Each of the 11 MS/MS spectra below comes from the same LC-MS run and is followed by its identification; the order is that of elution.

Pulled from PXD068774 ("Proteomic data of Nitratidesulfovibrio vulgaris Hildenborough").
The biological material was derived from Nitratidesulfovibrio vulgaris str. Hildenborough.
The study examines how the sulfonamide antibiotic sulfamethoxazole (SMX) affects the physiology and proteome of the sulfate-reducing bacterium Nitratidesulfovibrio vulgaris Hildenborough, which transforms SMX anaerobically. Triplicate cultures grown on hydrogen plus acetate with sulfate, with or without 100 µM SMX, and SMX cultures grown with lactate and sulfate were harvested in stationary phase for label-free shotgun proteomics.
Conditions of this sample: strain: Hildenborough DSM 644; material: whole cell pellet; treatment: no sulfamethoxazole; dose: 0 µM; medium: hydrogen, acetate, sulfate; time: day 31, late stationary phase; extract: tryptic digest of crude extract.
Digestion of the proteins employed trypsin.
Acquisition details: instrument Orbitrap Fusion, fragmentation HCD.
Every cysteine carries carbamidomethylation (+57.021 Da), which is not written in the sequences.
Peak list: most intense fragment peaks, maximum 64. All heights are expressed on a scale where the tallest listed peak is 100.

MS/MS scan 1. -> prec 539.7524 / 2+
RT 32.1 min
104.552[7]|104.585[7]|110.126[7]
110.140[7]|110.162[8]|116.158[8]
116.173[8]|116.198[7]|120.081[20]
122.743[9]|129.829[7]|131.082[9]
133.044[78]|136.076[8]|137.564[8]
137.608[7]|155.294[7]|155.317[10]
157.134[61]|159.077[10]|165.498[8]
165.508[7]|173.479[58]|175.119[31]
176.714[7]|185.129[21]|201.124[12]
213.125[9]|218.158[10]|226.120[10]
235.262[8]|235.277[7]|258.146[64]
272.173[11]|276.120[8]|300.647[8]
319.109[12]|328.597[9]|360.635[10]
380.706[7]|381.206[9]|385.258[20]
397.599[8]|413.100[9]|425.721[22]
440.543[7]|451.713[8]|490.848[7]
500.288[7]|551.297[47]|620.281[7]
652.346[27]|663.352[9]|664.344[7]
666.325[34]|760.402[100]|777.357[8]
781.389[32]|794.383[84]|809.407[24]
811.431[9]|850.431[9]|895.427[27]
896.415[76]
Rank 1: SACPYDIPR 0.99
Mods: only the fixed ones
Calculated mass: 1077.4913 Da
Bonds covered: 7 of 8
Observed mass: 1077.490 Da
Interpreted peaks:
104.552[7] <?>|104.585[7] <?>|110.126[7] <?>
110.140[7] <?>|110.162[8] <?>|116.158[8] <?>
116.173[8] <?>|116.198[7] <?>|120.081[20] <?>
122.743[9] <?>|129.829[7] <?>|131.082[9] <a2>
133.044[78] <imm. C(cam)>|136.076[8] <imm. Y>|137.564[8] <?>
137.608[7] <?>|155.294[7] <?>|155.317[10] <?>
157.134[61] <?>|159.077[10] <b2>|165.498[8] <?>
165.508[7] <?>|173.479[58] <?>|175.119[31] <y1>
176.714[7] <?>|185.129[21] <?>|201.124[12] <?>
213.125[9] <?>|218.158[10] <?>|226.120[10] <?>
235.262[8] <?>|235.277[7] <?>|258.146[64] <?>
272.173[11] <y2>|276.120[8] <?>|300.647[8] <?>
319.109[12] <b3>|328.597[9] <?>|360.635[10] <?>
380.706[7] <y6 2+>|381.206[9] <?>|385.258[20] <y3>
397.599[8] <?>|413.100[9] <?>|425.721[22] <?>
440.543[7] <?>|451.713[8] <y7-H2O 2+>|490.848[7] <?>
500.288[7] <y4>|551.297[47] <?>|620.281[7] <?>
652.346[27] <?>|663.352[9] <y5>|664.344[7] <?>
666.325[34] <?>|760.402[100] <y6>|777.357[8] <?>
781.389[32] <?>|794.383[84] <?>|809.407[24] <?>
811.431[9] <?>|850.431[9] <?>|895.427[27] <?>
896.415[76] <?>

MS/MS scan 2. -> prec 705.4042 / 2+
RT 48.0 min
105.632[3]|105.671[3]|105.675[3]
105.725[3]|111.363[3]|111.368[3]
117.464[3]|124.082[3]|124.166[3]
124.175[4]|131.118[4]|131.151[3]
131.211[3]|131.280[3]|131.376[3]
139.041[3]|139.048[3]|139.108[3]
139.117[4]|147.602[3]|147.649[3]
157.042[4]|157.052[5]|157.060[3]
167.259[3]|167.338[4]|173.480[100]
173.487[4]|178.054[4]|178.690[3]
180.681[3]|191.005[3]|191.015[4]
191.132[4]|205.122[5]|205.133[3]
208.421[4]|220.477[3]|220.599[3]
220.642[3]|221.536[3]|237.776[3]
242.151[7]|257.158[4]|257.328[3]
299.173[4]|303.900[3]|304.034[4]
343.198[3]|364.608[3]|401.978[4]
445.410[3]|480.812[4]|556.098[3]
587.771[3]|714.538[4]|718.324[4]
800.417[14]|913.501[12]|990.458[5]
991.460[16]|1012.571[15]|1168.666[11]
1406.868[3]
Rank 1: LQGVVLPEAASTPK 0.90
Mods: none
Calculated mass: 1408.7926 Da
Bonds covered: 5 of 13
Organism: Nitratidesulfovibrio vulgaris
Observed mass: 1408.794 Da
Interpreted peaks:
105.632[3] <?>|105.671[3] <?>|105.675[3] <?>
105.725[3] <?>|111.363[3] <?>|111.368[3] <?>
117.464[3] <?>|124.082[3] <?>|124.166[3] <?>
124.175[4] <?>|131.118[4] <?>|131.151[3] <?>
131.211[3] <?>|131.280[3] <?>|131.376[3] <?>
139.041[3] <?>|139.048[3] <?>|139.108[3] <?>
139.117[4] <?>|147.602[3] <?>|147.649[3] <?>
157.042[4] <?>|157.052[5] <?>|157.060[3] <?>
167.259[3] <?>|167.338[4] <?>|173.480[100] <?>
173.487[4] <?>|178.054[4] <?>|178.690[3] <?>
180.681[3] <?>|191.005[3] <?>|191.015[4] <?>
191.132[4] <?>|205.122[5] <?>|205.133[3] <?>
208.421[4] <?>|220.477[3] <?>|220.599[3] <?>
220.642[3] <?>|221.536[3] <?>|237.776[3] <?>
242.151[7] <b2>|257.158[4] <?>|257.328[3] <?>
299.173[4] <b3>|303.900[3] <?>|304.034[4] <?>
343.198[3] <?>|364.608[3] <?>|401.978[4] <?>
445.410[3] <?>|480.812[4] <?>|556.098[3] <?>
587.771[3] <?>|714.538[4] <?>|718.324[4] <?>
800.417[14] <y8>|913.501[12] <y9>|990.458[5] <?>
991.460[16] <?>|1012.571[15] <y10>|1168.666[11] <y12>
1406.868[3] <?>

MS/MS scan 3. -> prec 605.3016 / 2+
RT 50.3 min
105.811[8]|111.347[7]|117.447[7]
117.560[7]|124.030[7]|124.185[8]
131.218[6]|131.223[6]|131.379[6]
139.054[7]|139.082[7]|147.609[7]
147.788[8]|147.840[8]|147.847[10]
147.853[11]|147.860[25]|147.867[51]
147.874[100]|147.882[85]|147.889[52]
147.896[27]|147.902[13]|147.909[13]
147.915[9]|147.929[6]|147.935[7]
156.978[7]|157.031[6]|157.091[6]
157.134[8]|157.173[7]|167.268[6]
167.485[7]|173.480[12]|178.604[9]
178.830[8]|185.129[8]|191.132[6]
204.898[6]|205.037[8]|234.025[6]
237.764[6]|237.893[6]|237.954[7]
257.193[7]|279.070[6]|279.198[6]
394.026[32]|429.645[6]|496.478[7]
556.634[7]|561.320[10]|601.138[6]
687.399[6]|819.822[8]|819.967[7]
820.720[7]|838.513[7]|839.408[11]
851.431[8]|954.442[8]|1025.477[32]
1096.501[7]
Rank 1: IAADYDLICR 0.90
Mods: only the fixed ones
Calculated mass: 1208.5860 Da
Bonds covered: 5 of 9
Organism: Nitratidesulfovibrio vulgaris
Observed mass: 1208.589 Da
Interpreted peaks:
105.811[8] <?>|111.347[7] <?>|117.447[7] <?>
117.560[7] <?>|124.030[7] <?>|124.185[8] <?>
131.218[6] <?>|131.223[6] <?>|131.379[6] <?>
139.054[7] <?>|139.082[7] <?>|147.609[7] <?>
147.788[8] <?>|147.840[8] <?>|147.847[10] <?>
147.853[11] <?>|147.860[25] <?>|147.867[51] <?>
147.874[100] <?>|147.882[85] <?>|147.889[52] <?>
147.896[27] <?>|147.902[13] <?>|147.909[13] <?>
147.915[9] <?>|147.929[6] <?>|147.935[7] <?>
156.978[7] <?>|157.031[6] <?>|157.091[6] <?>
157.134[8] <a2>|157.173[7] <?>|167.268[6] <?>
167.485[7] <?>|173.480[12] <?>|178.604[9] <?>
178.830[8] <?>|185.129[8] <b2>|191.132[6] <?>
204.898[6] <?>|205.037[8] <?>|234.025[6] <?>
237.764[6] <?>|237.893[6] <?>|237.954[7] <?>
257.193[7] <?>|279.070[6] <?>|279.198[6] <?>
394.026[32] <?>|429.645[6] <?>|496.478[7] <?>
556.634[7] <?>|561.320[10] <y4>|601.138[6] <?>
687.399[6] <?>|819.822[8] <?>|819.967[7] <?>
820.720[7] <?>|838.513[7] <?>|839.408[11] <y6>
851.431[8] <?>|954.442[8] <y7>|1025.477[32] <y8>
1096.501[7] <y9>

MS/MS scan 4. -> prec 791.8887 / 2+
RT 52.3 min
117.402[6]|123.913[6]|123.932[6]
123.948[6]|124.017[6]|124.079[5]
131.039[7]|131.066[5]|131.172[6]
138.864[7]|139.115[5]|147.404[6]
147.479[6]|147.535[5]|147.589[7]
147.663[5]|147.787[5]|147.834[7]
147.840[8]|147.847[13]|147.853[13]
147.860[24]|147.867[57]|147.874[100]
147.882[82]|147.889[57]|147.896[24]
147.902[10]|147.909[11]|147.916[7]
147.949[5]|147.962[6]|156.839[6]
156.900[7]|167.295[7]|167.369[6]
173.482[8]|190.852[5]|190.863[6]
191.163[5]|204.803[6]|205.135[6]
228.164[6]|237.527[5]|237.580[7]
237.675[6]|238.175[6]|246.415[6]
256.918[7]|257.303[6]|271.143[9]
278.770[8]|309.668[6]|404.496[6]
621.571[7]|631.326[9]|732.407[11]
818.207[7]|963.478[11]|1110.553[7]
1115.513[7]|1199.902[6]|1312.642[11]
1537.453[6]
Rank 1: NGVTTFCAPPTVYR 0.90
Mods: only the fixed ones
Calculated mass: 1581.7610 Da
Bonds covered: 4 of 13
Organism: Nitratidesulfovibrio vulgaris
Observed mass: 1581.763 Da
Interpreted peaks:
117.402[6] <?>|123.913[6] <?>|123.932[6] <?>
123.948[6] <?>|124.017[6] <?>|124.079[5] <?>
131.039[7] <?>|131.066[5] <?>|131.172[6] <?>
138.864[7] <?>|139.115[5] <?>|147.404[6] <?>
147.479[6] <?>|147.535[5] <?>|147.589[7] <?>
147.663[5] <?>|147.787[5] <?>|147.834[7] <?>
147.840[8] <?>|147.847[13] <?>|147.853[13] <?>
147.860[24] <?>|147.867[57] <?>|147.874[100] <?>
147.882[82] <?>|147.889[57] <?>|147.896[24] <?>
147.902[10] <?>|147.909[11] <?>|147.916[7] <?>
147.949[5] <?>|147.962[6] <?>|156.839[6] <?>
156.900[7] <?>|167.295[7] <?>|167.369[6] <?>
173.482[8] <?>|190.852[5] <?>|190.863[6] <?>
191.163[5] <?>|204.803[6] <?>|205.135[6] <?>
228.164[6] <?>|237.527[5] <?>|237.580[7] <?>
237.675[6] <?>|238.175[6] <?>|246.415[6] <?>
256.918[7] <?>|257.303[6] <?>|271.143[9] <b3>
278.770[8] <?>|309.668[6] <?>|404.496[6] <?>
621.571[7] <?>|631.326[9] <?>|732.407[11] <y6>
818.207[7] <?>|963.478[11] <y8>|1110.553[7] <y9>
1115.513[7] <?>|1199.902[6] <?>|1312.642[11] <y11>
1537.453[6] <?>

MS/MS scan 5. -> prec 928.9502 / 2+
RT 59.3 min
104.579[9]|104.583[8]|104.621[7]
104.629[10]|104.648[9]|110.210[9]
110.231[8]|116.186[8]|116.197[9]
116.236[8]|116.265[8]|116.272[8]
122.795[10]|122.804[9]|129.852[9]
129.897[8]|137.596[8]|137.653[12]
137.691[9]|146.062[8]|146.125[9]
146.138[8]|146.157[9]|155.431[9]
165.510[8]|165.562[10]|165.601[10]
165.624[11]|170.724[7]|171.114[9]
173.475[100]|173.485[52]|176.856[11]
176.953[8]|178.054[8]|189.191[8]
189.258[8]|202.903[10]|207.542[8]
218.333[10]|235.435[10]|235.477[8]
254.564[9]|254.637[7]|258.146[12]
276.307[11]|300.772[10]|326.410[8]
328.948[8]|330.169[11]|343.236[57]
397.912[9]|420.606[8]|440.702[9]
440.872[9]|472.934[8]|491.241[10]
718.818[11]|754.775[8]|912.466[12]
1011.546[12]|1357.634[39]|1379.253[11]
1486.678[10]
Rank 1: GLSLEGCEVEDEPVPVK 0.90
Mods: only the fixed ones
Calculated mass: 1855.8873 Da
Bonds covered: 7 of 16
Organism: Nitratidesulfovibrio vulgaris
Observed mass: 1855.886 Da
Interpreted peaks:
104.579[9] <?>|104.583[8] <?>|104.621[7] <?>
104.629[10] <?>|104.648[9] <?>|110.210[9] <?>
110.231[8] <?>|116.186[8] <?>|116.197[9] <?>
116.236[8] <?>|116.265[8] <?>|116.272[8] <?>
122.795[10] <?>|122.804[9] <?>|129.852[9] <?>
129.897[8] <?>|137.596[8] <?>|137.653[12] <?>
137.691[9] <?>|146.062[8] <?>|146.125[9] <?>
146.138[8] <?>|146.157[9] <?>|155.431[9] <?>
165.510[8] <?>|165.562[10] <?>|165.601[10] <?>
165.624[11] <?>|170.724[7] <?>|171.114[9] <b2>
173.475[100] <?>|173.485[52] <?>|176.856[11] <?>
176.953[8] <?>|178.054[8] <?>|189.191[8] <?>
189.258[8] <?>|202.903[10] <?>|207.542[8] <?>
218.333[10] <?>|235.435[10] <?>|235.477[8] <?>
254.564[9] <?>|254.637[7] <?>|258.146[12] <b3>
276.307[11] <?>|300.772[10] <?>|326.410[8] <?>
328.948[8] <?>|330.169[11] <?>|343.236[57] <y3>
397.912[9] <?>|420.606[8] <?>|440.702[9] <?>
440.872[9] <?>|472.934[8] <?>|491.241[10] <?>
718.818[11] <?>|754.775[8] <?>|912.466[12] <y8>
1011.546[12] <y9>|1357.634[39] <y12>|1379.253[11] <?>
1486.678[10] <y13>

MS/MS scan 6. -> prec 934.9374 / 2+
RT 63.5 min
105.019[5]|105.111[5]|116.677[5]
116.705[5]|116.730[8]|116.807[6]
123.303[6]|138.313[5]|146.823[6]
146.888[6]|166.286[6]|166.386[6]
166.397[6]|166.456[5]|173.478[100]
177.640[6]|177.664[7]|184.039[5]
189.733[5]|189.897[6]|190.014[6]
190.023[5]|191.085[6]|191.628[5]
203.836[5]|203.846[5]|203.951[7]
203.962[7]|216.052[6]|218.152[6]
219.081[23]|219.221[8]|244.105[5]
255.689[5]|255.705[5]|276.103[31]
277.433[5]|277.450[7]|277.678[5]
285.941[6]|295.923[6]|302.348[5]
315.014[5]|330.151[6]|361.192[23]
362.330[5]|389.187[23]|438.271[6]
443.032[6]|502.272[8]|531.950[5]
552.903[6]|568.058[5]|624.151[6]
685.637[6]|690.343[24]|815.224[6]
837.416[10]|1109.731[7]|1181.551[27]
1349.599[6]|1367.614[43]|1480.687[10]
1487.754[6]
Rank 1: M[Oxidation]AGLLGESEQFSGQAEAK 0.90
Mods: oxidation on M1
Calculated mass: 1867.8622 Da
Bonds covered: 8 of 17
Organism: Nitratidesulfovibrio vulgaris
Observed mass: 1867.860 Da
Interpreted peaks:
105.019[5] <?>|105.111[5] <?>|116.677[5] <?>
116.705[5] <?>|116.730[8] <?>|116.807[6] <?>
123.303[6] <?>|138.313[5] <?>|146.823[6] <?>
146.888[6] <?>|166.286[6] <?>|166.386[6] <?>
166.397[6] <?>|166.456[5] <?>|173.478[100] <?>
177.640[6] <?>|177.664[7] <?>|184.039[5] <?>
189.733[5] <?>|189.897[6] <?>|190.014[6] <?>
190.023[5] <?>|191.085[6] <a2>|191.628[5] <?>
203.836[5] <?>|203.846[5] <?>|203.951[7] <?>
203.962[7] <?>|216.052[6] <?>|218.152[6] <y2>
219.081[23] <b2>|219.221[8] <?>|244.105[5] <?>
255.689[5] <?>|255.705[5] <?>|276.103[31] <b3>
277.433[5] <?>|277.450[7] <?>|277.678[5] <?>
285.941[6] <?>|295.923[6] <?>|302.348[5] <?>
315.014[5] <?>|330.151[6] <?>|361.192[23] <a4>
362.330[5] <?>|389.187[23] <b4>|438.271[6] <b5-CH4SO>
443.032[6] <?>|502.272[8] <b5>|531.950[5] <?>
552.903[6] <?>|568.058[5] <?>|624.151[6] <?>
685.637[6] <?>|690.343[24] <y7>|815.224[6] <?>
837.416[10] <y8>|1109.731[7] <?>|1181.551[27] <y11>
1349.599[6] <y13-H2O>|1367.614[43] <y13>|1480.687[10] <y14>
1487.754[6] <?>

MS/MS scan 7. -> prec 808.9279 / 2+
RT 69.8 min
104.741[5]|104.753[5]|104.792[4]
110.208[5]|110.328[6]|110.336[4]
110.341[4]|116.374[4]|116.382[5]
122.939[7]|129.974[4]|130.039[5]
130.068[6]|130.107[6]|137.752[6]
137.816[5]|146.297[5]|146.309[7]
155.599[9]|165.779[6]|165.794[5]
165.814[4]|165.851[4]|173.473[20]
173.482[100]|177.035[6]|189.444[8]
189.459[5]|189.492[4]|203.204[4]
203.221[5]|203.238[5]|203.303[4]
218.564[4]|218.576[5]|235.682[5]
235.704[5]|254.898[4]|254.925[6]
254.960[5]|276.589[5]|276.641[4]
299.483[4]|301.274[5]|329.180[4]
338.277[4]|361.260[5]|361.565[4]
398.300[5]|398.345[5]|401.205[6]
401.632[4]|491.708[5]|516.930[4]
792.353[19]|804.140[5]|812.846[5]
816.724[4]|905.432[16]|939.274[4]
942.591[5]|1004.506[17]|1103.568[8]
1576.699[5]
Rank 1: ALSEIVVLSEQSADR 0.90
Mods: none
Calculated mass: 1615.8417 Da
Bonds covered: 5 of 14
Organism: Nitratidesulfovibrio vulgaris
Observed mass: 1615.841 Da
Interpreted peaks:
104.741[5] <?>|104.753[5] <?>|104.792[4] <?>
110.208[5] <?>|110.328[6] <?>|110.336[4] <?>
110.341[4] <?>|116.374[4] <?>|116.382[5] <?>
122.939[7] <?>|129.974[4] <?>|130.039[5] <?>
130.068[6] <?>|130.107[6] <?>|137.752[6] <?>
137.816[5] <?>|146.297[5] <?>|146.309[7] <?>
155.599[9] <?>|165.779[6] <?>|165.794[5] <?>
165.814[4] <?>|165.851[4] <?>|173.473[20] <?>
173.482[100] <?>|177.035[6] <?>|189.444[8] <?>
189.459[5] <?>|189.492[4] <?>|203.204[4] <?>
203.221[5] <?>|203.238[5] <?>|203.303[4] <?>
218.564[4] <?>|218.576[5] <?>|235.682[5] <?>
235.704[5] <?>|254.898[4] <?>|254.925[6] <?>
254.960[5] <?>|276.589[5] <?>|276.641[4] <?>
299.483[4] <?>|301.274[5] <?>|329.180[4] <?>
338.277[4] <?>|361.260[5] <?>|361.565[4] <?>
398.300[5] <?>|398.345[5] <?>|401.205[6] <b4>
401.632[4] <?>|491.708[5] <?>|516.930[4] <?>
792.353[19] <y7>|804.140[5] <?>|812.846[5] <?>
816.724[4] <?>|905.432[16] <y8>|939.274[4] <?>
942.591[5] <?>|1004.506[17] <y9>|1103.568[8] <y10>
1576.699[5] <?>

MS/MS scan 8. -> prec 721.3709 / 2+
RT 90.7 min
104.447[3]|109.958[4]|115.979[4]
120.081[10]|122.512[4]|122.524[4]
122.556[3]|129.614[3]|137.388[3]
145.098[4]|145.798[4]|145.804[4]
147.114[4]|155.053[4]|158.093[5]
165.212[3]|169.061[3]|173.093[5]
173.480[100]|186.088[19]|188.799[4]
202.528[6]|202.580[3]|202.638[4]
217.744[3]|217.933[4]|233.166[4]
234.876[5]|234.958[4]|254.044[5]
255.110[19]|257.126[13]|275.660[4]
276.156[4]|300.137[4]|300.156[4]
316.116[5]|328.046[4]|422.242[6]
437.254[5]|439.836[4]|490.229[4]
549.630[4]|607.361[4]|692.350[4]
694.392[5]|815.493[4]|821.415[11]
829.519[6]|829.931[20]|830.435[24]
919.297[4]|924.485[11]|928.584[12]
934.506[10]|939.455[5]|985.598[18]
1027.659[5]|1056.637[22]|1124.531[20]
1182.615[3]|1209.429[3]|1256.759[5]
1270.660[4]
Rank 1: TASTFLQEFELR 0.90
Mods: none
Calculated mass: 1440.7249 Da
Bonds covered: 4 of 11
Organism: Nitratidesulfovibrio vulgaris
Observed mass: 1440.727 Da
Interpreted peaks:
104.447[3] <?>|109.958[4] <?>|115.979[4] <?>
120.081[10] <imm. F>|122.512[4] <?>|122.524[4] <?>
122.556[3] <?>|129.614[3] <?>|137.388[3] <?>
145.098[4] <a2>|145.798[4] <?>|145.804[4] <?>
147.114[4] <?>|155.053[4] <?>|158.093[5] <y1-NH3>
165.212[3] <?>|169.061[3] <?>|173.093[5] <b2>
173.480[100] <?>|186.088[19] <?>|188.799[4] <?>
202.528[6] <?>|202.580[3] <?>|202.638[4] <?>
217.744[3] <?>|217.933[4] <?>|233.166[4] <?>
234.876[5] <?>|234.958[4] <?>|254.044[5] <?>
255.110[19] <?>|257.126[13] <?>|275.660[4] <?>
276.156[4] <?>|300.137[4] <?>|300.156[4] <?>
316.116[5] <?>|328.046[4] <?>|422.242[6] <?>
437.254[5] <?>|439.836[4] <?>|490.229[4] <b5-H2O>
549.630[4] <?>|607.361[4] <?>|692.350[4] <?>
694.392[5] <?>|815.493[4] <?>|821.415[11] <y6>
829.519[6] <?>|829.931[20] <?>|830.435[24] <?>
919.297[4] <?>|924.485[11] <?>|928.584[12] <?>
934.506[10] <y7>|939.455[5] <?>|985.598[18] <?>
1027.659[5] <?>|1056.637[22] <?>|1124.531[20] <?>
1182.615[3] <y9>|1209.429[3] <?>|1256.759[5] <?>
1270.660[4] <?>

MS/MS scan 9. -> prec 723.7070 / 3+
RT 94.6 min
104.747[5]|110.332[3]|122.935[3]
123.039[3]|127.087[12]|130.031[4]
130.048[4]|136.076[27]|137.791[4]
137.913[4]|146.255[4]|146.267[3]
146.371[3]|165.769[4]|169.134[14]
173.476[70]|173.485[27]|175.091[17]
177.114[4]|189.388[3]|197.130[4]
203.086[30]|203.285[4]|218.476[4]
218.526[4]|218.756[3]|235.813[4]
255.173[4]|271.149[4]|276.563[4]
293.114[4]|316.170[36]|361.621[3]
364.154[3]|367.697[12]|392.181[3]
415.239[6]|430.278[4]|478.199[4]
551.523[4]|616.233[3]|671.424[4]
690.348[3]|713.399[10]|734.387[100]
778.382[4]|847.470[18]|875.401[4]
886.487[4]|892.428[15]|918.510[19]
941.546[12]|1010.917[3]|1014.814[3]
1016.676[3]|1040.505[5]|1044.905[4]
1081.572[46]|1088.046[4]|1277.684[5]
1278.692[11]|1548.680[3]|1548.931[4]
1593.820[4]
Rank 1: AMLVYEANPVYALPQGSAFK 0.90
Mods: none
Calculated mass: 2168.0976 Da
Bonds covered: 9 of 19
Organism: Nitratidesulfovibrio vulgaris
Observed mass: 2168.099 Da
Interpreted peaks:
104.747[5] <?>|110.332[3] <?>|122.935[3] <?>
123.039[3] <?>|127.087[12] <?>|130.031[4] <?>
130.048[4] <?>|136.076[27] <imm. Y>|137.791[4] <?>
137.913[4] <?>|146.255[4] <?>|146.267[3] <?>
146.371[3] <?>|165.769[4] <?>|169.134[14] <internal PV-CO>
173.476[70] <?>|173.485[27] <?>|175.091[17] <a2>
177.114[4] <?>|189.388[3] <?>|197.130[4] <internal PV>
203.086[30] <b2>|203.285[4] <?>|218.476[4] <?>
218.526[4] <?>|218.756[3] <?>|235.813[4] <?>
255.173[4] <?>|271.149[4] <?>|276.563[4] <?>
293.114[4] <internal YE>|316.170[36] <b3>|361.621[3] <?>
364.154[3] <internal YEA>|367.697[12] <y7 2+>|392.181[3] <internal VYE>
415.239[6] <b4>|430.278[4] <?>|478.199[4] <internal YEAN>
551.523[4] <?>|616.233[3] <?>|671.424[4] <?>
690.348[3] <?>|713.399[10] <?>|734.387[100] <y7>
778.382[4] <b7>|847.470[18] <y8>|875.401[4] <b8-NH3>
886.487[4] <?>|892.428[15] <b8>|918.510[19] <y9>
941.546[12] <?>|1010.917[3] <?>|1014.814[3] <?>
1016.676[3] <?>|1040.505[5] <?>|1044.905[4] <?>
1081.572[46] <y10>|1088.046[4] <?>|1277.684[5] <y12>
1278.692[11] <?>|1548.680[3] <?>|1548.931[4] <?>
1593.820[4] <?>

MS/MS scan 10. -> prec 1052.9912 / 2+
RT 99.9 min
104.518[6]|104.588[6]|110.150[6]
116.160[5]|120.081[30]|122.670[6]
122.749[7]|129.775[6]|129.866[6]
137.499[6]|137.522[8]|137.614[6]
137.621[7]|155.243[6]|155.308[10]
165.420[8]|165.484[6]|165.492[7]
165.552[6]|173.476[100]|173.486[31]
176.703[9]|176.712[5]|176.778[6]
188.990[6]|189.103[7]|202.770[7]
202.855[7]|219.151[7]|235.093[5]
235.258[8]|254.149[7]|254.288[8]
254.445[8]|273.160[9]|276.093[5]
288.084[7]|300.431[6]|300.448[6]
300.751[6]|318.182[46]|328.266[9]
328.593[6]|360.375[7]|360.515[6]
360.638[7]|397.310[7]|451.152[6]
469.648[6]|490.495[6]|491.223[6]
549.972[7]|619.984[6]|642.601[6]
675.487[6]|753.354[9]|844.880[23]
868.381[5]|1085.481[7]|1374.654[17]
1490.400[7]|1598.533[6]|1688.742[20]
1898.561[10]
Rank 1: VAFVPGCPFYVDGTDTGFR 0.90
Mods: only the fixed ones
Calculated mass: 2103.9724 Da
Bonds covered: 4 of 18
Organism: Nitratidesulfovibrio vulgaris
Observed mass: 2103.968 Da
Interpreted peaks:
104.518[6] <?>|104.588[6] <?>|110.150[6] <?>
116.160[5] <?>|120.081[30] <imm. F>|122.670[6] <?>
122.749[7] <?>|129.775[6] <?>|129.866[6] <?>
137.499[6] <?>|137.522[8] <?>|137.614[6] <?>
137.621[7] <?>|155.243[6] <?>|155.308[10] <?>
165.420[8] <?>|165.484[6] <?>|165.492[7] <?>
165.552[6] <?>|173.476[100] <?>|173.486[31] <?>
176.703[9] <?>|176.712[5] <?>|176.778[6] <?>
188.990[6] <?>|189.103[7] <?>|202.770[7] <?>
202.855[7] <?>|219.151[7] <?>|235.093[5] <?>
235.258[8] <?>|254.149[7] <internal VPG>|254.288[8] <?>
254.445[8] <?>|273.160[9] <?>|276.093[5] <?>
288.084[7] <?>|300.431[6] <?>|300.448[6] <?>
300.751[6] <?>|318.182[46] <b3>|328.266[9] <?>
328.593[6] <?>|360.375[7] <?>|360.515[6] <?>
360.638[7] <?>|397.310[7] <?>|451.152[6] <?>
469.648[6] <?>|490.495[6] <?>|491.223[6] <?>
549.972[7] <?>|619.984[6] <?>|642.601[6] <?>
675.487[6] <?>|753.354[9] <y7>|844.880[23] <y15 2+>
868.381[5] <y8>|1085.481[7] <?>|1374.654[17] <?>
1490.400[7] <?>|1598.533[6] <?>|1688.742[20] <y15>
1898.561[10] <?>

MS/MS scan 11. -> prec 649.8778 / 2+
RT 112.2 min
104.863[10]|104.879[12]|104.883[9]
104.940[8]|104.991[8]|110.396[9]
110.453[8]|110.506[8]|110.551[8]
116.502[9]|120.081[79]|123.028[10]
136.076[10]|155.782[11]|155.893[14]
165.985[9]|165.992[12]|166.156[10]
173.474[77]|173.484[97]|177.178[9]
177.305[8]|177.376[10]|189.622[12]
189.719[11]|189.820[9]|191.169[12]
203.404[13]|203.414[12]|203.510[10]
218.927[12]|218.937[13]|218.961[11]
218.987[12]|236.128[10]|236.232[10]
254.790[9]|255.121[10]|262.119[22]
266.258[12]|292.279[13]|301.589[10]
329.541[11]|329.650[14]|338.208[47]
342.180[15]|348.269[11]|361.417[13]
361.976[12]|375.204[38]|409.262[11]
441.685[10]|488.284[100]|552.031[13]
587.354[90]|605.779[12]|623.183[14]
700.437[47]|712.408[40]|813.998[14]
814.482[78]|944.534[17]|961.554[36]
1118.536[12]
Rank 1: [Gln->pyro-Glu]-QILFNLVGNAVK 0.90
Mods: cyclisation to pyroglutamate on the N-terminus
Calculated mass: 1297.7394 Da
Bonds covered: 5 of 11
Organism: Nitratidesulfovibrio vulgaris
Observed mass: 1297.741 Da
Interpreted peaks:
104.863[10] <?>|104.879[12] <?>|104.883[9] <?>
104.940[8] <?>|104.991[8] <?>|110.396[9] <?>
110.453[8] <?>|110.506[8] <?>|110.551[8] <?>
116.502[9] <?>|120.081[79] <imm. F>|123.028[10] <?>
136.076[10] <?>|155.782[11] <?>|155.893[14] <?>
165.985[9] <?>|165.992[12] <?>|166.156[10] <?>
173.474[77] <?>|173.484[97] <?>|177.178[9] <?>
177.305[8] <?>|177.376[10] <?>|189.622[12] <?>
189.719[11] <?>|189.820[9] <?>|191.169[12] <?>
203.404[13] <?>|203.414[12] <?>|203.510[10] <?>
218.927[12] <?>|218.937[13] <?>|218.961[11] <?>
218.987[12] <?>|236.128[10] <?>|236.232[10] <?>
254.790[9] <?>|255.121[10] <?>|262.119[22] <internal FN>
266.258[12] <?>|292.279[13] <?>|301.589[10] <?>
329.541[11] <?>|329.650[14] <?>|338.208[47] <b3>
342.180[15] <internal VGNA>|348.269[11] <?>|361.417[13] <?>
361.976[12] <?>|375.204[38] <internal LFN>|409.262[11] <?>
441.685[10] <?>|488.284[100] <y5>|552.031[13] <?>
587.354[90] <y6>|605.779[12] <?>|623.183[14] <?>
700.437[47] <y7>|712.408[40] <b6>|813.998[14] <?>
814.482[78] <y8>|944.534[17] <y9-NH3>|961.554[36] <y9>
1118.536[12] <?>